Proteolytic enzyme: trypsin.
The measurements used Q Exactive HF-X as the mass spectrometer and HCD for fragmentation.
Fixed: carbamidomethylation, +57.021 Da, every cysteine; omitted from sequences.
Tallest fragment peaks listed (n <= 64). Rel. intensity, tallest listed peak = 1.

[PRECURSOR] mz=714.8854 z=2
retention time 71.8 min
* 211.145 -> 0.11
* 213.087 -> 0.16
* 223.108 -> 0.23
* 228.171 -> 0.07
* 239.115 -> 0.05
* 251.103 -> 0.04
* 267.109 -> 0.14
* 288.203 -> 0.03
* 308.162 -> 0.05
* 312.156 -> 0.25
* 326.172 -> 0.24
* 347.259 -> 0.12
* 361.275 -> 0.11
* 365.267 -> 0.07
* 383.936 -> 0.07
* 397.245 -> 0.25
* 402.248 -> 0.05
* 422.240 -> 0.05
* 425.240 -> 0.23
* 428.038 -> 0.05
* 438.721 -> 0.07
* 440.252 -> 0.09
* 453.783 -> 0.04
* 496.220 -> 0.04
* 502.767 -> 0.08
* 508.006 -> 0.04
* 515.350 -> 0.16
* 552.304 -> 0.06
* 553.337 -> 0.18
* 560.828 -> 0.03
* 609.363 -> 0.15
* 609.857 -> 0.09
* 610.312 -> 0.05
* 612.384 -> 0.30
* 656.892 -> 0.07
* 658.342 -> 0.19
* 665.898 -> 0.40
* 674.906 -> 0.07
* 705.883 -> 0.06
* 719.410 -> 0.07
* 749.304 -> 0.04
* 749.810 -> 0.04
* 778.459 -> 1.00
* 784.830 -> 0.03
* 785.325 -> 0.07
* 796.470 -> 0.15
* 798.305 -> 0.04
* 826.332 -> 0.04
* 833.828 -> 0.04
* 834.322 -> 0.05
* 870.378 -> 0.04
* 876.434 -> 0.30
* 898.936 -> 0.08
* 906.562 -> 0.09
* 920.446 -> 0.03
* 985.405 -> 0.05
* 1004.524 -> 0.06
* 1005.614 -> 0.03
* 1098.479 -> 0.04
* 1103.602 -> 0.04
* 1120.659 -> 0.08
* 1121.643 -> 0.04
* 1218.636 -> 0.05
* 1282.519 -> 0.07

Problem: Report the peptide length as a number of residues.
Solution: A total of 12 residues.

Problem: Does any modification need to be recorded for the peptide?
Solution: Yes (phosphorylation on S7).

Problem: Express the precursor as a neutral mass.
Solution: With 1.00728 as the proton mass, (m/z − 1.00728) × 2 = 1427.756 Da.

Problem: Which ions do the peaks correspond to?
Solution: 288.20 y2, 402.25 y3, 612.38 y5, 876.43 y7, 438.72 y7^2+, 1004.52 y8, 502.77 y8^2+, 1103.60 y9, 552.30 y9^2+, 1218.64 y10, 658.34 y11^2+, 211.15 b2, 326.17 b3, 425.24 b4, 553.34 b5, 778.46 y7-H3PO4, 906.56 y8-H3PO4, 453.78 y8-H3PO4^2+, 1005.61 y9-H3PO4, 1120.66 y10-H3PO4, 560.83 y10-H3PO4^2+, 609.36 y11-H3PO4^2+, 308.16 b3-H2O, 719.41 b7-H3PO4, 397.25 a4, 665.90 precursor-H3PO4^2+, 705.88 precursor-H2O^2+, 213.09 int(PD), 228.17 int(VK), 312.16 int(PDV), 440.25 int(PDVK)

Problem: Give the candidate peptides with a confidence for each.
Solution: LPDVKPS(ph)PINLR
ID confidence: 99%
Runners-up: none in contention